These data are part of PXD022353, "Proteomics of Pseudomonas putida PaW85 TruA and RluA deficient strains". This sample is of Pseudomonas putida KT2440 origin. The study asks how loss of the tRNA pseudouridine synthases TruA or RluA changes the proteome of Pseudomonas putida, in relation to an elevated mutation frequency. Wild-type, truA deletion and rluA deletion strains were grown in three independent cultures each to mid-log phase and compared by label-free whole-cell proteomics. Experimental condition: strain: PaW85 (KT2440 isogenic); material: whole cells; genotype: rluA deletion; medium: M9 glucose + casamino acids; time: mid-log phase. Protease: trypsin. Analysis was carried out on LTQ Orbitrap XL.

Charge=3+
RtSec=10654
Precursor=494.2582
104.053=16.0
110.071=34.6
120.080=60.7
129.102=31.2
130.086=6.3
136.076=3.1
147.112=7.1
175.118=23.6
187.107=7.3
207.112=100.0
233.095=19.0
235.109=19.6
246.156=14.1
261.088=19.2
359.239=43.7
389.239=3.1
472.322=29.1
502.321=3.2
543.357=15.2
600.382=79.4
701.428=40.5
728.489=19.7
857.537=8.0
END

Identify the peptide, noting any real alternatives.
SFSSEELTGALLAR, secure

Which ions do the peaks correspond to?
immonium F 120.080 | y1 175.118 | a2 207.112 | b2 235.109 | y2 246.156 | y3 359.239 | y4 472.322 | y5 543.357 | y6 600.382 | y7 701.428